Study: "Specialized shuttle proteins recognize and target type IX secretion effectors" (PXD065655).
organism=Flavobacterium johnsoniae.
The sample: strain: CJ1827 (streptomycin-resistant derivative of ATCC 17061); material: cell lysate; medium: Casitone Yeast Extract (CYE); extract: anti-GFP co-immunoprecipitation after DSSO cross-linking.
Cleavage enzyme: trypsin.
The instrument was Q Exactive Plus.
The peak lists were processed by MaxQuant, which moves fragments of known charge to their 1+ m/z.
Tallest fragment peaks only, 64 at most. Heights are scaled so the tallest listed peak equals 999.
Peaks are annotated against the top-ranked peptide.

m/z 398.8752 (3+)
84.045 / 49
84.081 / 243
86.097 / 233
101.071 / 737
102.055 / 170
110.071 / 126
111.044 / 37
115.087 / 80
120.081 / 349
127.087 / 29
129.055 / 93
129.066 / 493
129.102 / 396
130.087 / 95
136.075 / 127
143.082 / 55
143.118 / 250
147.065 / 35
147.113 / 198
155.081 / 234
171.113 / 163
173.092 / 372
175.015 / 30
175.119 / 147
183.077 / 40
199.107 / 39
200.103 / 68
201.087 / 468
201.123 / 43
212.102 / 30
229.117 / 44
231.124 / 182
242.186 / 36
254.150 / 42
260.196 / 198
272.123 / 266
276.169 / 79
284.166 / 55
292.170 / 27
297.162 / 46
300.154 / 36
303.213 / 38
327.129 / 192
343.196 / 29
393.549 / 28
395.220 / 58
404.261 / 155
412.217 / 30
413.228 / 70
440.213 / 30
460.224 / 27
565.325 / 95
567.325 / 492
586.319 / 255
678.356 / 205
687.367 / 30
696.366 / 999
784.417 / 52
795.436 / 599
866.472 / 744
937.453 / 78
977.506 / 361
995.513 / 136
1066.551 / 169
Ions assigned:
y1 +R: 175.119
y2 +K: 303.213
y3 +T: 404.261
y4 +Y: 567.325
y4^2: 284.166
y5 +E: 696.366
y6 +V: 795.436
y7 +A: 866.472
y8 +E: 995.513
y9 +A: 1066.551
b2 +GA: 129.066
b3 +A: 200.103
y5-H2O: 678.356
y8-H2O: 977.506
a2: 101.071
int. AA-CO: 115.087
int. AA: 143.082
int. AV-CO: 143.118
int. AV: 171.113
int. AE-CO: 173.092
int. AE-H2O: 183.077
int. AE: 201.087
int. VE-CO: 201.123
int. VE: 229.117
int. AAE: 272.123
int. EAV: 300.154
imm(E-H2O): 84.045
imm(K-NH3): 84.081
imm(E): 102.055
imm(Y): 136.075
Peptide: GAAEAVEYTKR [99%]
Molecular formula: C51H83N15O18 | Precursor error: -0.2 ppm | Share of listed intensity explained: 69% | Backbone bonds with an ion: 9 of 10 | From protein: Carboxypeptidase Q (SAMN05444388_10457, A0A1M5M5Z8) | Taxon: Flavobacterium johnsoniae | Neutral mass: 1193.604 Da